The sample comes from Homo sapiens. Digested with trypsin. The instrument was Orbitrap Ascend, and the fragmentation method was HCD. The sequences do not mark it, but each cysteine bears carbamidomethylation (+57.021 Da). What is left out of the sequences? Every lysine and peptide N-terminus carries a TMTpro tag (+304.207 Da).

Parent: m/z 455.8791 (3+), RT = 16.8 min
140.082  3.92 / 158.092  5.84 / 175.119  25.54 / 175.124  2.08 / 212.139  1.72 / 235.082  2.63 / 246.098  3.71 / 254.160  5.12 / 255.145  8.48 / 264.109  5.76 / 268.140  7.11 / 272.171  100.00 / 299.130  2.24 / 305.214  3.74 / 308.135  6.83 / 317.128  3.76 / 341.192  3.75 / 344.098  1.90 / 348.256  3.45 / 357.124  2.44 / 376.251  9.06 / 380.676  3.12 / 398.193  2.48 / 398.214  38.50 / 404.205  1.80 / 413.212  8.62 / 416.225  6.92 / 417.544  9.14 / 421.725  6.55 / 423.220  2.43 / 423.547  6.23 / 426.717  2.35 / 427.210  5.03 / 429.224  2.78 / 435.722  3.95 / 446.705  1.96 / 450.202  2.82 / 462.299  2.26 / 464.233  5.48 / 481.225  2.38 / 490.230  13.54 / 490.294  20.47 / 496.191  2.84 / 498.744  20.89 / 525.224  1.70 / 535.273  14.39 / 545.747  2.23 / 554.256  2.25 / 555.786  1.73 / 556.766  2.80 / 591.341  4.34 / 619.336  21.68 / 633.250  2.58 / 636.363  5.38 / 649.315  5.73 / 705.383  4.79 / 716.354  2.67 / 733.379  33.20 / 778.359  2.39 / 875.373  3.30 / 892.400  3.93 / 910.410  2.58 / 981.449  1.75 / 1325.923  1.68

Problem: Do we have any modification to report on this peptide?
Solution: Yes, the peptide bears phosphorylation on S7.

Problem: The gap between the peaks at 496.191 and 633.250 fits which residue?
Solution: The two peaks differ by 137.059; this matches histidine (H), residue mass 137.059.

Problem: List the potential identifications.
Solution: ANENHGS(ph)PR
Confidence: confident

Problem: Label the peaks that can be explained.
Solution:
m/z 158.09: y1-NH3+
m/z 175.12: y1+
m/z 254.16: y2-H2O+
m/z 255.15: y2-NH3+
m/z 268.14: y5-H3PO4++
m/z 272.17: y2+
m/z 305.21: cleaved tag
m/z 317.13: y5++
m/z 341.19: y3-H3PO4+
m/z 348.26: a1+
m/z 376.25: b1+
m/z 398.21: y4-H3PO4+
m/z 423.22: parent-H3PO4+++
m/z 426.72: b5-H2O++
m/z 427.21: b5-NH3++
m/z 435.72: b5++
m/z 446.71: y8-H3PO4++
m/z 450.20: parent-NH3+++
m/z 462.30: a2+
m/z 464.23: b6++
m/z 490.29: b2+
m/z 496.19: y4+
m/z 498.74: b7-H3PO4++
m/z 535.27: y5-H3PO4+
m/z 591.34: a3+
m/z 619.34: b3+
m/z 633.25: y5+
m/z 649.32: y6-H3PO4+
m/z 705.38: a4+
m/z 716.35: b4-NH3+
m/z 733.38: b4+
m/z 778.36: y7-H3PO4+
m/z 892.40: y8-H3PO4+

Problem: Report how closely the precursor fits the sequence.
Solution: The expected m/z is 455.8792, making the error -0.3 ppm.

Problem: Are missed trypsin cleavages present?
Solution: No, none.

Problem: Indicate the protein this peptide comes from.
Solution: mRNA (2'-O-methyladenosine-N(6)-)-methyltransferase (PCIF1, Q9H4Z3), residues 2 to 10.

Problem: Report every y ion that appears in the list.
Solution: y1, y2, y4 and y5.